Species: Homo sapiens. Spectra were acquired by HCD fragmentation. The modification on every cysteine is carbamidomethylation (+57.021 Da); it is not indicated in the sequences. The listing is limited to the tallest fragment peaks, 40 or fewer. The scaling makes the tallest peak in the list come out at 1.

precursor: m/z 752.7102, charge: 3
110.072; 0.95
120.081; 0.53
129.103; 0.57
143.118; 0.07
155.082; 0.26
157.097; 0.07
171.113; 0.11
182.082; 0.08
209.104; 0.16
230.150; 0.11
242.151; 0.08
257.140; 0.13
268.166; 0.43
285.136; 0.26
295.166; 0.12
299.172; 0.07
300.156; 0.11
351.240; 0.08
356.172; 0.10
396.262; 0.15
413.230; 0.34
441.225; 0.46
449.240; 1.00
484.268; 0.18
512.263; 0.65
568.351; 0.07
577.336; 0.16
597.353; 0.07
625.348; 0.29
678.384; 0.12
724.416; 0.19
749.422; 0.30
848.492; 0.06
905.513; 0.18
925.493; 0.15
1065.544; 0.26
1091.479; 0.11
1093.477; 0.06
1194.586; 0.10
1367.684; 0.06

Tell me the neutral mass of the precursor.
The calculation (m/z − 1.00728) × 3 returns 2255.109 Da.

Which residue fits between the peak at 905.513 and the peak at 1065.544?
Observed 160.031, residue mass 160.031, matched to cysteine (C) with carbamidomethylation.

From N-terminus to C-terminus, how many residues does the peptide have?
22 residues.

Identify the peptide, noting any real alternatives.
#1 GVFHAIVSGGHECGVATKPGIY	90%

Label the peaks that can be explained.
y4 = 449.240, imm H = 110.072, b5 = 512.263, a2 = 129.103, imm F = 120.081, b4 = 441.225, int(PGI) = 268.166, a4 = 413.230, y7 = 749.422, b6 = 625.348, int(PG) = 155.082, y10 = 1065.544, int(FH) = 285.136, b7 = 724.416, a5 = 484.268, y9 = 905.513, int(HA) = 209.104, y5 = 577.336, int(KPGI) = 396.262, b10 = 925.493, int(FH-CO) = 257.140, y6 = 678.384, y2 = 295.166, int(TK) = 230.150, int(VA) = 171.113, y11 = 1194.586, int(FHA) = 356.172, y1 = 182.082, a6 = 597.353, int(VA-CO) = 143.118, b2 = 157.097, y8 = 848.492

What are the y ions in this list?
y1, y2, y4, y5, y6, y7, y8, y9, y10 and y11.

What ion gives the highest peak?
The peak at m/z 449.240 is y4: the last 4 residues (PGIY), charge 1+.

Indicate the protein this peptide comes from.
Granzyme K (GZMK, P49863), residues 222 to 243.